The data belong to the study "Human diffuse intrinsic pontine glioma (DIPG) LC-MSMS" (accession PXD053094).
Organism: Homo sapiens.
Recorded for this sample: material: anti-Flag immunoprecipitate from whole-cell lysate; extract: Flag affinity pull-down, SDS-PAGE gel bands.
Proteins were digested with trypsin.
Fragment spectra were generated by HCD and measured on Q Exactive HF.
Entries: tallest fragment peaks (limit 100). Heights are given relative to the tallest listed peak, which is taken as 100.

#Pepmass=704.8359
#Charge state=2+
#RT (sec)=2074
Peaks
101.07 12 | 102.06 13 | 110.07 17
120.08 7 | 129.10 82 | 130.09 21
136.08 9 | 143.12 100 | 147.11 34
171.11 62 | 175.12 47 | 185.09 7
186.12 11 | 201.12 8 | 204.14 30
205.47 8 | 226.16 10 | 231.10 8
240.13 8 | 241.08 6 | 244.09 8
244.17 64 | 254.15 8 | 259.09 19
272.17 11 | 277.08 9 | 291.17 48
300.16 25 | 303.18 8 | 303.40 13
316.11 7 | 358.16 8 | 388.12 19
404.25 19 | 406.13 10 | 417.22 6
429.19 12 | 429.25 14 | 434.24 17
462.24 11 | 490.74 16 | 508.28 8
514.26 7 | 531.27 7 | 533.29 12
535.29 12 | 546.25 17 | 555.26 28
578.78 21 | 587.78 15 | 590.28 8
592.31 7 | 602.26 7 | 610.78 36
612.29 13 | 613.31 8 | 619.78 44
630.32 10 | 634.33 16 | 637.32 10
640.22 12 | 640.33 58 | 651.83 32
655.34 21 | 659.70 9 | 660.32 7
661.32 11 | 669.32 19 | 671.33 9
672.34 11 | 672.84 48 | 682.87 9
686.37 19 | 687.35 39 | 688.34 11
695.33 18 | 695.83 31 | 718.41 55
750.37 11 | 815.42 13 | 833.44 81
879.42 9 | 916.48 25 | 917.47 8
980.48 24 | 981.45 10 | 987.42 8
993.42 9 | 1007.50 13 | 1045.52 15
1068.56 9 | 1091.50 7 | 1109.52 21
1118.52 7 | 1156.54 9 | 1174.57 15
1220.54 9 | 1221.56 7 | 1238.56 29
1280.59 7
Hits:
- AVEEM(+15.99)N(+0.98)GKEISGK (prob. 99%)
Mods: oxidation on M5 and deamidation on N6 | Formula: C57H97N15O24S | Precursor mass error: +1.5 ppm | Matched intensity: 58% | Bond coverage: 11 of 12 | Protein match: Polyadenylate-binding protein 4 (PABPC4, Q13310) | Organism: Homo sapiens | Neutral mass: 1407.657 Da | Order not shown by the fragments: G7-K8
Matched peaks: 147.11 is y1, 204.14 is y2, 291.17 is y3, 404.25 is y4, 533.29 is y5, 718.41 is y7, 833.44 is y8, 417.22 is y8^2, 980.48 is y9, 490.74 is y9^2, 1109.52 is y10, 555.26 is y10^2, 1238.56 is y11, 619.78 is y11^2, 669.32 is y12^2, 171.11 is b2, 300.16 is b3, 429.19 is b4, 1118.52 is b10, 129.10 is y1-H2O, 130.09 is y1-NH3, 186.12 is y2-H2O, 815.42 is y8-H2O, 916.48 is y9-CH4SO, 1045.52 is y10-CH4SO, 1091.50 is y10-H2O, 546.25 is y10-H2O^2, 1220.54 is y11-H2O, 610.78 is y11-H2O^2, 637.32 is y12-CH4SO^2, 660.32 is y12-H2O^2, 987.42 is b9-H2O, 143.12 is a2, 672.84 is parent-CH4SO^2, 695.83 is parent-H2O^2, 201.12 is int. IS, 231.10 is int. EE-CO, 241.08 is int. EE-H2O, 259.09 is int. EE, 277.08 is int. EM(+15.99), 388.12 is int. EEM(+15.99)-H2O, 406.13 is int. EEM(+15.99), 102.06 is Imm-E